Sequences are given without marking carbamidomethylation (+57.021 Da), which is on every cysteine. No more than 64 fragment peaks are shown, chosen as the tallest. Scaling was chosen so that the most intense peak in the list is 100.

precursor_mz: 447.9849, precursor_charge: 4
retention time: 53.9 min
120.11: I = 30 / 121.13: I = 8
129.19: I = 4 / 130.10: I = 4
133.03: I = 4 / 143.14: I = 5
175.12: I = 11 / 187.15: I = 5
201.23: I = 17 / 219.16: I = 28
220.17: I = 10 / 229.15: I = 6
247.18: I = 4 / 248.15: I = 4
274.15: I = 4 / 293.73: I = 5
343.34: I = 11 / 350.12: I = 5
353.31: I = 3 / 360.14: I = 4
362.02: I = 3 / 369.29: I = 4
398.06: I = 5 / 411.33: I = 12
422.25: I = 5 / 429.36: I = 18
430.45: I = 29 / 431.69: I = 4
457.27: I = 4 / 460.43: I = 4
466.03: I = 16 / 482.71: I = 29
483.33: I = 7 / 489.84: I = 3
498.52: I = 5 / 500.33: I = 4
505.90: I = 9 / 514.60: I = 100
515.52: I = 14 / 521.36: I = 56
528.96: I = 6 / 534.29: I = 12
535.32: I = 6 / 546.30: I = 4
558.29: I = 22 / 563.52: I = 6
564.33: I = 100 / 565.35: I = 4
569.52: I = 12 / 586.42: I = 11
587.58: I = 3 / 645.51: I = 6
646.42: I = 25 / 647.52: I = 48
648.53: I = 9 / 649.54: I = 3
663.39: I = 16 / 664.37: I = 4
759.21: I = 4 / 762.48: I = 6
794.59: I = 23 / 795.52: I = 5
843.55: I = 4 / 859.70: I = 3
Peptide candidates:
#1 VEDRFDPACIAALRR (confidence 0.99)
Calculated mass: 1787.9101 Da
Precursor mass error: +0.2 ppm
Intensity explained: 61%
Backbone bonds with an ion: 8 of 14
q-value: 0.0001
Neutral mass: 1787.910 Da
Residues the ladder does not order: P7-I10, A11-R14
Matched peaks: [(564.33, "y_14(3+)"), (514.60, "y_9(2+)"), (521.36, "y_13(3+)"), (647.52, "b_5"), (120.11, "imm(F)"), (430.45, "b_7(2+) or y_7(2+)"), (482.71, "y_12(3+)"), (201.23, "a_2"), (466.03, "y_8(2+) or b_8(2+)"), (569.52, "y_5-NH3"), (343.34, "y_9(3+)"), (175.12, "y_1"), (586.42, "y_5"), (648.53, "b_5 isotope"), (483.33, "b_4-NH3"), (229.15, "b_2"), (762.48, "b_6"), (645.51, "y_11(2+)"), (500.33, "b_4"), (587.58, "y_5 isotope")]

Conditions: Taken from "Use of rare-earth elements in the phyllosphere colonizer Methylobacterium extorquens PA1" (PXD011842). Material from Methylorubrum extorquens PA1 was analysed. Sample conditions: strain: PA1; material: bacterial cells. Cleaved with trypsin. Spectra were recorded on Orbitrap Fusion using HCD fragmentation. Expect fragment mass errors of up to 0.5 m/z.